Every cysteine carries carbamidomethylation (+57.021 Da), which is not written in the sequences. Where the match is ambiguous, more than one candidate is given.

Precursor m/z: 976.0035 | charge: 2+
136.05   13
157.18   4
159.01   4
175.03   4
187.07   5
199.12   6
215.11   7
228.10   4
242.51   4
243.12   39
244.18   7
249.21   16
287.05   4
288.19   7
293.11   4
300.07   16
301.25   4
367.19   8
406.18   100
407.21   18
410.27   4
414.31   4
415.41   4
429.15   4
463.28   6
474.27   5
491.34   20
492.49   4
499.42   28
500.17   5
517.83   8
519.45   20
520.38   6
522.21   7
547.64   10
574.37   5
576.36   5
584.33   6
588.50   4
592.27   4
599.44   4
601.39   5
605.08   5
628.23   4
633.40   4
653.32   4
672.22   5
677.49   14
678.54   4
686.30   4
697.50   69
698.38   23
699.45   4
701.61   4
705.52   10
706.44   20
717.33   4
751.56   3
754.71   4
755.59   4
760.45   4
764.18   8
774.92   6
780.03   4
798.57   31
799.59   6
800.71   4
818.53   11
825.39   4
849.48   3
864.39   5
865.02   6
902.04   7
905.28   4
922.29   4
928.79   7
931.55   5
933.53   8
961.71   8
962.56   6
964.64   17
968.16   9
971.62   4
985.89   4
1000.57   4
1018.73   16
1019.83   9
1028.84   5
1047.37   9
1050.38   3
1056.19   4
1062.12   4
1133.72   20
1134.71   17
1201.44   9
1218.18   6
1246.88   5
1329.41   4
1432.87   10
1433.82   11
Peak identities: y4 (499.42), y6 +PT (697.50), y7 +T (798.57), y8 +Y (961.71), y9 +G (1018.73), y10 +D (1133.72), y11 +L (1246.88), y12 +W (1432.87), b2 +LE (243.12), b3 +Y (406.18), b4 +I (519.45), b5 +W (705.52), b6 +L (818.53), b7 +D (933.53), y1-H2O (157.18), y9-H2O (1000.57), a4 (491.34), a5 (677.49), immonium Y (136.05), b3 isotope (407.21), b4 isotope (520.38), y6 isotope (698.38), y7 isotope (799.59), y8 isotope (962.56), y9 isotope (1019.83), y10 isotope (1134.71), y12 isotope (1433.82)
Proposed sequence: LEYIWLDGYTPTPNLR 99%
Modifications: none
Chemical formula: C92H135N21O26
Calculated monoisotopic mass: 1949.9887 Da
Explained intensity: 56%
Bonds covered: 10 of 15
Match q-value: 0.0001
Measured neutral mass: 1949.992 Da
Order not shown by the fragments: L1-E2, P11-T12, P13-R16

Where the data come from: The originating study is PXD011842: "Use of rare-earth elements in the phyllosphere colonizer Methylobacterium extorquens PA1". Source organism: Methylorubrum extorquens PA1. Sample conditions: strain: PA1; material: bacterial cells. Digestion of the proteins employed trypsin. Measured on Orbitrap Fusion (HCD). Fragment tolerance: 0.5 m/z.